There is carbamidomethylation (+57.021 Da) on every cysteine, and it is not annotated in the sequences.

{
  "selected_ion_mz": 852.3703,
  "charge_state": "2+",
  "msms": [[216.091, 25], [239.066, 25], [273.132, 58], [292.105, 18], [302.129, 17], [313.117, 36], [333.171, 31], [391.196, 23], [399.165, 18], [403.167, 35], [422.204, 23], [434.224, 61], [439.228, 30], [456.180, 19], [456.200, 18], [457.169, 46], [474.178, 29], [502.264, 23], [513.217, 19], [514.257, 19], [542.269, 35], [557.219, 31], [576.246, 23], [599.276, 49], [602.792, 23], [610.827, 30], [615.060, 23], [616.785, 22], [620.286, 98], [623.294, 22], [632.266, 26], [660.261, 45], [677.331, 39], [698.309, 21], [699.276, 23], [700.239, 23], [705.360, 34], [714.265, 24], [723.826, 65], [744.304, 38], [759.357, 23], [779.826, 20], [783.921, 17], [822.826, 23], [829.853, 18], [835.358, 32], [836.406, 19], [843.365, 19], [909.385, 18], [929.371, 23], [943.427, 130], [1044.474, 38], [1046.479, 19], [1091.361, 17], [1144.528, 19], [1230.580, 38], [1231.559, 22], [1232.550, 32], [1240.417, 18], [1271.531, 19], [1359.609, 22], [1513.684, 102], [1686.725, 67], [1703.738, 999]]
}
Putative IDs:
* GAESEWTWHGETEGK, secure
Modifications: none
Matched intensity: 53%
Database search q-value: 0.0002
From protein: Apolipoprotein B receptor (APOBR, Q0VD83)
Neutral mass: 1702.726 Da
Peaks accounted for:
mz,ion
333.17,y3+
434.22,y4+
474.18,b5+
620.29,y6+
632.27,a6+
660.26,b6+
723.83,y12++
779.83,y13-NH3++
843.37,prec-H2O++
929.37,b8-H2O+
943.43,y8+
1044.47,y9+
1359.61,y11+
1703.74,prec+

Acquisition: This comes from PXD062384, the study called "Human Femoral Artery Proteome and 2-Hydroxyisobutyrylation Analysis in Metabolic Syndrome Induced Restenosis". The sample was taken from Homo sapiens. The study examines how metabolic syndrome relates to restenosis after stenting in peripheral arterial disease, profiling the proteome and lysine 2-hydroxyisobutyrylation (Khib) in human femoral artery tissue. Whole-proteome and Khib-modified peptide analyses were performed on restenotic vessels from patients with and without metabolic syndrome. The enzyme used for digestion was trypsin. Measurements were performed with timsTOF Pro as the instrument. Multiply charged fragments may be listed at their singly charged m/z, since the data were charge-deconvoluted.